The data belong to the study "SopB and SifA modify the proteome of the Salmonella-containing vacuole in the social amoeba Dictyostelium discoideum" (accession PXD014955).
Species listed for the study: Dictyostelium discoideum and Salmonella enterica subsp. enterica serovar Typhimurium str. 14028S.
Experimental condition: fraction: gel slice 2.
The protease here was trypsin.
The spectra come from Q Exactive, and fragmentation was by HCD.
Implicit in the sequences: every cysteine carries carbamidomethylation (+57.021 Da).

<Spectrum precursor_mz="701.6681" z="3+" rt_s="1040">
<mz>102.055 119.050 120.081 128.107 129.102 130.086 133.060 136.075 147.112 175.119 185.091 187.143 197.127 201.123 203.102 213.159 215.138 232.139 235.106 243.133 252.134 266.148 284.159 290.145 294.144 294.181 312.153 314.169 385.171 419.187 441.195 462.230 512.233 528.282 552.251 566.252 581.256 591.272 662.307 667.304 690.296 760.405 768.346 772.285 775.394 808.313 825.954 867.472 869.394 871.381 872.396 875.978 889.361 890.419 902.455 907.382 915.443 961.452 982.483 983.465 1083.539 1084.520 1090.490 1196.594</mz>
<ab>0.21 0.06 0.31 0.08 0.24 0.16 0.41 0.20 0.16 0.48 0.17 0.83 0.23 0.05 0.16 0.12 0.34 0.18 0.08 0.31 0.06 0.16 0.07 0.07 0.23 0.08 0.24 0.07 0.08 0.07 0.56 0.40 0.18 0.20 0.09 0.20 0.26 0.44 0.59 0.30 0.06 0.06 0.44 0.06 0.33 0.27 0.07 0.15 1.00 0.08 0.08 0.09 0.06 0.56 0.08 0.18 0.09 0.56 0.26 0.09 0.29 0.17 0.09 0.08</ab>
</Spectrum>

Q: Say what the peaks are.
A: 175.119: y1 +R; 290.145: y2 +D; 419.187: y3 +E; 566.252: y4 +F; 667.304: y5 +T; 768.346: y6 +T; 869.394: y7 +T; 982.483: y8 +I; 1083.539: y9 +T; 1196.594: y10 +L; 203.102: b2 +TT; 808.313: b8; 907.382: b9 +V; 185.091: b2-H2O; 889.361: b9-H2O; 102.055: imm(E); 120.081: imm(F)

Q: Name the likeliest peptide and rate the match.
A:
#1 TTTM(+15.99)ADNGVLTITTTFEDR (secure, 99%)

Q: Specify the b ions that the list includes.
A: b2, b8 and b9.

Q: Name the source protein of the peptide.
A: Uncharacterized protein (DDB_G0273247, Q557C7, Dictyostelium discoideum), residues 716 to 734.

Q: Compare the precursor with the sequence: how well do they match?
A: Calculation gives m/z 701.6685, hence an error of -0.6 ppm.